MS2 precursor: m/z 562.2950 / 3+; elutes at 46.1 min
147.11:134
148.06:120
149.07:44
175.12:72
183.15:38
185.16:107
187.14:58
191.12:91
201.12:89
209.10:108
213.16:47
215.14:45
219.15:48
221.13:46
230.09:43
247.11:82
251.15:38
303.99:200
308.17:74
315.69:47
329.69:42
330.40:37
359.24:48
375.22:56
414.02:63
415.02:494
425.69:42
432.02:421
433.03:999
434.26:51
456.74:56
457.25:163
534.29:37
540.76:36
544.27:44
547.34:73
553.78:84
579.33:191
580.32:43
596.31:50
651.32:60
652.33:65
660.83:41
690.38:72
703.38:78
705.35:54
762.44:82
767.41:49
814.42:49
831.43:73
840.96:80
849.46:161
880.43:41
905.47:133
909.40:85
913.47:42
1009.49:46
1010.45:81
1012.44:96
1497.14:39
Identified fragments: 147.11 y1+, 434.26 y4+, 547.34 y5+, 762.44 y7+, 849.46 y8+, 1009.49 y9+, 553.78 y10++, 209.10 b2+, 308.17 b3+, 579.33 b6+, 329.69 b7-H2O++, 660.83 b13-H2O++
Sequence: AHVIGTPC[+57.0215]SSQISSLK
Certainty: very strong
Not ruled out: none
Elemental formula: C71H121N21O24S | Monoisotopic mass: 1683.8614 Da | Precursor mass error: +1.0 ppm | Backbone bonds with an ion: 9 of 15 | Order taken from the database: A1-H2, I4-T6, S10-Q11, S13-L15

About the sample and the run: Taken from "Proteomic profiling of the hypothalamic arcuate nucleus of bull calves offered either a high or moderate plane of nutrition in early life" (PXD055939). The specimen is from Bos taurus. The sample: material: hypothalamic arcuate nucleus. The digesting enzyme was trypsin. These are HCD spectra acquired on Q Exactive HF.